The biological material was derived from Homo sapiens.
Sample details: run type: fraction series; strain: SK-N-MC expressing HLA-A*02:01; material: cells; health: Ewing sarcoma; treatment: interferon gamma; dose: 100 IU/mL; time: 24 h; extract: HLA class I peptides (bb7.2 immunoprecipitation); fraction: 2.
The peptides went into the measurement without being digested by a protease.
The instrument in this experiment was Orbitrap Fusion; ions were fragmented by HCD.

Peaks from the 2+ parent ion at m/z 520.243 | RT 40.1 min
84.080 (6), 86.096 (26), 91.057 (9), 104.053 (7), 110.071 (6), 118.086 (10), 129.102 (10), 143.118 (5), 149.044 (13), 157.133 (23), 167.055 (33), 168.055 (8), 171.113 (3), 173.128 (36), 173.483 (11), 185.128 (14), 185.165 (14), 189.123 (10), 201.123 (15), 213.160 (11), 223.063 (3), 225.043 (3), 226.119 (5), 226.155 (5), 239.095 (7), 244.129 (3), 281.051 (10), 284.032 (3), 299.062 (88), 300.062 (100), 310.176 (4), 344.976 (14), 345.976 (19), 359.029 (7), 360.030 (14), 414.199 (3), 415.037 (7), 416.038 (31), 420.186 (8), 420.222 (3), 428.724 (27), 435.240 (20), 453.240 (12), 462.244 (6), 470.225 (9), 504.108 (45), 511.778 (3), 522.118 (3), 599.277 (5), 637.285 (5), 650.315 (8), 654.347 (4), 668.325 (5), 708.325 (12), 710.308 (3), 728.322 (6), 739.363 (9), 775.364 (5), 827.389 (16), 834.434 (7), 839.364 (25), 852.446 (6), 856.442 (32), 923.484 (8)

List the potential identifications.
SLMAEM(ox)DKV
Est. probability: 95%

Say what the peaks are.
imm(K-17) 84.080, imm(L/I) 86.096, imm(M) 104.053, y1 118.086, a2 173.128, b2 201.123, y7^2+ 420.186, y5 637.285, y6 708.325, y7-64 775.364, y7 839.364

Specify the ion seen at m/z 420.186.
At m/z 420.186: y7^2+, corresponding to the last 7 residues (MAEMDKV), charge 2+.

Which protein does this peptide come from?
SPATS2-like protein (SPATS2L, Q9NUQ6), residues 270 to 278.

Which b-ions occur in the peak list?
b2.